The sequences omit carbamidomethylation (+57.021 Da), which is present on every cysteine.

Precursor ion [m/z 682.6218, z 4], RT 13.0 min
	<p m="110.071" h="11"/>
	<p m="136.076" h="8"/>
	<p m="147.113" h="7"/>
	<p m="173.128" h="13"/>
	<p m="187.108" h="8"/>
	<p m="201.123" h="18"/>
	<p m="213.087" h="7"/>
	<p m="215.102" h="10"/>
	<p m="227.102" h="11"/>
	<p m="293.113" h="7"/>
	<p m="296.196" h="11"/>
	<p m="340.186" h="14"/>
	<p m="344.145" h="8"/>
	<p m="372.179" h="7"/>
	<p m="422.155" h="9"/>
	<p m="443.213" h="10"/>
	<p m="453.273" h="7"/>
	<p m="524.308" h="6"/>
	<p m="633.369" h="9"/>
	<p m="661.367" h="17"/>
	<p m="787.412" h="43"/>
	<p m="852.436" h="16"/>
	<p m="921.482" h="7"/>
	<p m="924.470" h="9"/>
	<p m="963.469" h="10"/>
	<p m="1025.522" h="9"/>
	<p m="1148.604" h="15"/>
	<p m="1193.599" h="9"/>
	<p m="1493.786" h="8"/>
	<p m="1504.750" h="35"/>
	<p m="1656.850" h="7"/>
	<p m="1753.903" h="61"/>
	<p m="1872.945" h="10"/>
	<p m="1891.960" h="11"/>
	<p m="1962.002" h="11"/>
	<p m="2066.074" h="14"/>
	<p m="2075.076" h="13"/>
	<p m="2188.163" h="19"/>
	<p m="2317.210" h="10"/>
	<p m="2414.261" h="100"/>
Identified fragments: y21 at 2414.26, y15 at 1753.90, y7 at 787.41, y19 at 2188.16, b2 at 201.12, internal-PELLAH at 661.37, internal-IPE at 340.19, y18 at 2075.08, a2 at 173.13, immonium H at 110.07, internal-PE at 227.10, b3-H2O at 296.20, y17 at 1962.00, y16-H2O at 1872.95, y20 at 2317.21, y8 at 924.47, y9 at 1025.52, immonium Y at 136.08, y13 at 1493.79, internal-IPEL at 453.27, y14 at 1656.85, y1 at 147.11, internal-PELLA at 524.31
Rank 1: ISIPELLAHPYVQIQTHPVNQMAK, 99%
PTMs: none
Precursor mass error: +0.1 ppm
Explained intensity: 69%
Bonds covered: 13 of 23
Measured neutral mass: 2726.458 Da
Order taken from the database: I1-S2, A8-H9, V12-Q15, P18-A23

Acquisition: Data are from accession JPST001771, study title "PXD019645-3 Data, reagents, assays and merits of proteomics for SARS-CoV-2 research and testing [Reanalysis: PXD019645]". Experimental condition: material: cells. The digestion used trypsin. Spectra from Orbitrap Fusion Lumos.